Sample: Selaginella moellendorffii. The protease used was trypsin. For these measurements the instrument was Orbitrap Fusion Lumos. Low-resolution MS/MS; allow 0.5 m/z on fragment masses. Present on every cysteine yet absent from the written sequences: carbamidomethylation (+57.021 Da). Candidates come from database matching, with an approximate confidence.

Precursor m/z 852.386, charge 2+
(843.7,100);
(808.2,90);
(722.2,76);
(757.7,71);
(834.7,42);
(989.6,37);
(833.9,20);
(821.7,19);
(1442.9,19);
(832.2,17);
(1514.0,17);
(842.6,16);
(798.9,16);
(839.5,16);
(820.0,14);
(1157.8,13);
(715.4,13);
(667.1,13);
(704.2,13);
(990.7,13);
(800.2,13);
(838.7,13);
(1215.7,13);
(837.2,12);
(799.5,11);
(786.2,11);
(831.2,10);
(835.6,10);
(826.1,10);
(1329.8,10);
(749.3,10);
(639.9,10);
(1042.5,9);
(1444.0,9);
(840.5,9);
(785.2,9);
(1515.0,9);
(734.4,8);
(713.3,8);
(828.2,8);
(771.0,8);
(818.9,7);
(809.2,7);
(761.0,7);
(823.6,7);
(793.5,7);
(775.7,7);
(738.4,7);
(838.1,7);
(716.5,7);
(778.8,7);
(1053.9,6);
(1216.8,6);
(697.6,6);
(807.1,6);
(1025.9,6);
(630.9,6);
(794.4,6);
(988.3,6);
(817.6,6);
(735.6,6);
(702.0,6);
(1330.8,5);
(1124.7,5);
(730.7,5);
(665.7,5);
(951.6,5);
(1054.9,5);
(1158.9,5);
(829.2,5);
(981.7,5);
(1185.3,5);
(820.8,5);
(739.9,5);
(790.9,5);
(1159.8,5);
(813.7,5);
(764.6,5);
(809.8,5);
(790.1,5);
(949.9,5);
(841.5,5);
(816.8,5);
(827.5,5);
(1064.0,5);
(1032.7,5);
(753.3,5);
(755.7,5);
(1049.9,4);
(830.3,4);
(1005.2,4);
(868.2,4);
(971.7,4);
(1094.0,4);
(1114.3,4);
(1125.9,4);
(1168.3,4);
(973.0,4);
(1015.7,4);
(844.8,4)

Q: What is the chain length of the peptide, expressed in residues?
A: It contains 15 residues.

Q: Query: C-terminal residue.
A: Alanine (A)

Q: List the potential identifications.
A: [Gln->pyro-Glu]-QWEEQHPAPENLATA
Assignment confidence: 0.95

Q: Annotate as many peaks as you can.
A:
mz,ion
697.6,y7-H2O
704.2,y13²⁺
715.4,y7
716.5,y7 isotope
722.2,b12²⁺
757.7,b13²⁺
793.5,a6
808.2,b14²⁺
821.7,b6
843.7,precursor-H2O²⁺
971.7,b8-H2O
989.6,b8
990.7,b8 isotope
1215.7,b10
1216.8,b10 isotope
1329.8,b11
1330.8,b11 isotope
1442.9,b12
1444.0,b12 isotope
1514.0,b13
1515.0,b13 isotope

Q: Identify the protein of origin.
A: Bola-like protein (SELMODRAFT_143426, D8R3T0), residues 79 to 93.

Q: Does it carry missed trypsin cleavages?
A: It has none.

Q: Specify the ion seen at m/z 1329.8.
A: The ion b11 gives the peak at m/z 1329.8; it corresponds to the first 11 residues (QWEEQHPAPEN), charge 1+.

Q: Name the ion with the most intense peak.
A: Peak at m/z 843.7, assigned precursor-H2O²⁺: the whole peptide after loss of water.